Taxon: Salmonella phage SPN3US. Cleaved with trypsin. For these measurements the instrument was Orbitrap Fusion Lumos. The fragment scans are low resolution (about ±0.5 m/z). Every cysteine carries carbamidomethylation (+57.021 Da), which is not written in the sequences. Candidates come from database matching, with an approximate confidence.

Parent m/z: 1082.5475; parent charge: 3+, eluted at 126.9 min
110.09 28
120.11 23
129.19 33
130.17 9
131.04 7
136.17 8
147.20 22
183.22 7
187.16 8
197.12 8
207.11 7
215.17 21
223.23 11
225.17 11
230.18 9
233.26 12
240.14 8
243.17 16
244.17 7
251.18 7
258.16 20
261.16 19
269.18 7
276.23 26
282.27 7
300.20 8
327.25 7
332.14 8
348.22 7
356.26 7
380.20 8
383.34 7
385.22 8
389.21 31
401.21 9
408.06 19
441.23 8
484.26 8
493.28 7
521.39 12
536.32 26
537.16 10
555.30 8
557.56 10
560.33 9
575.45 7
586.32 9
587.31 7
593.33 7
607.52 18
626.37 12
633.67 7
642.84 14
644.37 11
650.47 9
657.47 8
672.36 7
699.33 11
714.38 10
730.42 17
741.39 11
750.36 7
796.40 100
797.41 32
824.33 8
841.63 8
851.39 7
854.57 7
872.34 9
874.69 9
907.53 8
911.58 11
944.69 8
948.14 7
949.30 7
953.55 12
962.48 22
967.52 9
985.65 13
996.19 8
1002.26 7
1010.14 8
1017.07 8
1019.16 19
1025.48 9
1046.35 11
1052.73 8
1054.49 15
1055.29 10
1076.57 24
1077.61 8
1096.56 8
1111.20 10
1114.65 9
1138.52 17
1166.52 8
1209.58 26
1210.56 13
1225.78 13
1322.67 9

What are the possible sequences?
ELGTKDDLLEVAMELEHIALNDPYFIEK - high, 99%

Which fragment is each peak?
{"y(1)+": 147.20, "y(2)+": 276.23, "y(3)+": 389.21, "y(4)+": 536.32, "y(5)+": 699.33, "y(6)+": 796.40, "y(7)+": 911.58, "y(8)+": 1025.48, "y(9)+": 1138.52, "y(10)+": 1209.58, "y(11)+": 1322.67, "y(12)++": 730.42, "y(14)++": 851.39, "y(17)++": 1017.07, "b(2)+": 243.17, "b(3)+": 300.20, "b(4)+": 401.21, "b(6)+": 644.37, "b(7)++": 380.20, "b(8)+": 872.34, "b(9)+": 985.65, "b(9)++": 493.28, "b(10)+": 1114.65, "b(11)++": 607.52, "b(12)++": 642.84, "b(17)++": 962.48, "b(18)++": 1019.16, "b(19)++": 1054.49, "b(20)++": 1111.20, "b(22)++": 1225.78, "y(1)-H2O+": 129.19, "y(2)-H2O+": 258.16, "b(2)-H2O+": 225.17, "b(6)-H2O+": 626.37, "b(9)-H2O+": 967.52, "b(10)-H2O+": 1096.56, "b(18)-H2O++": 1010.14, "a(2)+": 215.17, "b(7)-H2O+ or b(20)+++": 741.39, "b(17)-H2O++ or b(25)+++": 953.55, "p-H2O+++": 1076.57, "imm. H": 110.09, "imm. F": 120.11, "imm. Y": 136.17, "y(4)+ iso1": 537.16, "y(6)+ iso1": 797.41, "y(10)+ iso1": 1210.56}